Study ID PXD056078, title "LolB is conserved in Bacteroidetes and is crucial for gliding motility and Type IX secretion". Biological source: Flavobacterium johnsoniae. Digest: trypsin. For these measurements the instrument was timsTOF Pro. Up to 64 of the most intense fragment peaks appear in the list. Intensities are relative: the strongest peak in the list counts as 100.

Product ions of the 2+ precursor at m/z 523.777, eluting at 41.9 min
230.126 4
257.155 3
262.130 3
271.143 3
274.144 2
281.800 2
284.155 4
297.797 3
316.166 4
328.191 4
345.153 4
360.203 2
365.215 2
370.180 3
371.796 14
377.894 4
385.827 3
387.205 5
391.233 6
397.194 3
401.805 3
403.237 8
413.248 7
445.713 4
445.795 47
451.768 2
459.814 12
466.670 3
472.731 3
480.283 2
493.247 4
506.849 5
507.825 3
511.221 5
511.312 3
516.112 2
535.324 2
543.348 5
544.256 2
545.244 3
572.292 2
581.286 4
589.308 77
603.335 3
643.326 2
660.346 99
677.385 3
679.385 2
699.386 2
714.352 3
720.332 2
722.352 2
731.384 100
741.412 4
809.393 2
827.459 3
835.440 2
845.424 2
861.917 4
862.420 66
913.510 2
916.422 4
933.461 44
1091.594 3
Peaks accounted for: y6 731.384; y5 660.346; y4 589.308; y7 862.420; y8 933.461; b4 387.205; b3 316.166; y6-NH3 714.352; y5-NH3 643.326
Peptide call: LAMAAWLDR
Probability: 99%
Calculated monoisotopic mass: 1045.5379 Da
Cleavage: one end was not made by the enzyme